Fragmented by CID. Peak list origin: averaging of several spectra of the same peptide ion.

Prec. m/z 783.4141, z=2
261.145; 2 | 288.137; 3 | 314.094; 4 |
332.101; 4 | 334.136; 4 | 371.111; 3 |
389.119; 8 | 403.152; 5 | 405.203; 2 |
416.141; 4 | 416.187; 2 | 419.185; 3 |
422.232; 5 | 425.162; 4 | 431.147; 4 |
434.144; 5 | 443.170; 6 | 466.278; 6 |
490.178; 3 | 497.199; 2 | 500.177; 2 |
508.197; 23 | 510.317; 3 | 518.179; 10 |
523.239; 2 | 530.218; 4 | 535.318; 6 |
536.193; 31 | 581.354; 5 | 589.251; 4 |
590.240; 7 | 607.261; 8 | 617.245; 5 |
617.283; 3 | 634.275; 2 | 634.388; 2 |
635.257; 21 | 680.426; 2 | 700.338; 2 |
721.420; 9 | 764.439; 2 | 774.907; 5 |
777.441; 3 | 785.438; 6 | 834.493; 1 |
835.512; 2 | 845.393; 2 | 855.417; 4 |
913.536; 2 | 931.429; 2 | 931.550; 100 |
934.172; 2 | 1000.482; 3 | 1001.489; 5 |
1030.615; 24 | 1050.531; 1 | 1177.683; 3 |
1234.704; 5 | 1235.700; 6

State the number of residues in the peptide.
It has 15 residues.

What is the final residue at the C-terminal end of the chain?
K = lysine.

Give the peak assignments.
314.09: b3-H2O, 332.10: b3, 334.14: EGF internal, 371.11: b4-H2O, 405.20: y4-NH3, 422.23: y4, 466.28: y9^2, 508.20: a5, 510.32: PISVI internal, 518.18: b5-H2O, 535.32: y5, 536.19: b5, 581.35: PISVIA internal, 607.26: a6, 617.25: b6-H2O, 634.39: y6, 635.26: b6, 721.42: y7, 834.49: y8, 845.39: b8, 913.54: y9-H2O, 931.55: y9, 1030.62: y10, 1177.68: y11, 1234.70: y12, 1235.70: y12 13C

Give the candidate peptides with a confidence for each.
#1 DSEGFVPISVIAGFK (99%)

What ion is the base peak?
m/z 931.550 is due to y9, that is, the last 9 residues (PISVIAGFK), charge 1+.

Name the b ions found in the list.
b3, b5, b6 and b8.

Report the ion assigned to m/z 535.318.
What appears at m/z 535.318 is y5, namely the last 5 residues (IAGFK), charge 1+.